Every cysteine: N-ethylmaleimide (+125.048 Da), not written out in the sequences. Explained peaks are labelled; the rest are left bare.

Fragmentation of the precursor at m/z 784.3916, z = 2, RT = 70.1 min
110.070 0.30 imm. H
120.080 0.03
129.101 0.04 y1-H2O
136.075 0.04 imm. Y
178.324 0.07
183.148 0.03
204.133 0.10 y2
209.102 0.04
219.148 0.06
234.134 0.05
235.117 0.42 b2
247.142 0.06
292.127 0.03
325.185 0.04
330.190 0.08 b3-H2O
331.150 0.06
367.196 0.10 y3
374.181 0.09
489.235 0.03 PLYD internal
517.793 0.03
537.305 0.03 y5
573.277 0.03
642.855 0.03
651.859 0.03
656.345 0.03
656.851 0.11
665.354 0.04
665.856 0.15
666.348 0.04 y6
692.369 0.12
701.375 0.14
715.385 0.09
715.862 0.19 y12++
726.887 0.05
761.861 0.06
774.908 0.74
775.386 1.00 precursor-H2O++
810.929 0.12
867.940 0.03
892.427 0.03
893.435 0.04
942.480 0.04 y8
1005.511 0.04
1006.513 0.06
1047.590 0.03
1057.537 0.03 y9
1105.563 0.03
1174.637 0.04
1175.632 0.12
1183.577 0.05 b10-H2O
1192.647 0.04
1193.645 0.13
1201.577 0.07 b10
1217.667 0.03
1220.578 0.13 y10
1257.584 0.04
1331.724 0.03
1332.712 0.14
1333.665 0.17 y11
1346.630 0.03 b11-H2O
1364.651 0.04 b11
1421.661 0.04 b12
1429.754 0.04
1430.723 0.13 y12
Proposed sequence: HPLYDYIEGLYGK
Confidence: 0.99
Chemical formula: C75H106N16O21; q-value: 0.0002; Measured neutral mass: 1566.769 Da; Order taken from the database: Y6-I7, G9-L10

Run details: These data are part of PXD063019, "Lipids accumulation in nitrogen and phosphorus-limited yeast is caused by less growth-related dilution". The study covers Yarrowia lipolytica and Rhodotorula toruloides. Experimental condition: strain: IFO0880; material: cells; method: label-free data-dependent acquisition, Orbitrap Fusion Lumos. For digestion, trypsin was used. These are HCD spectra.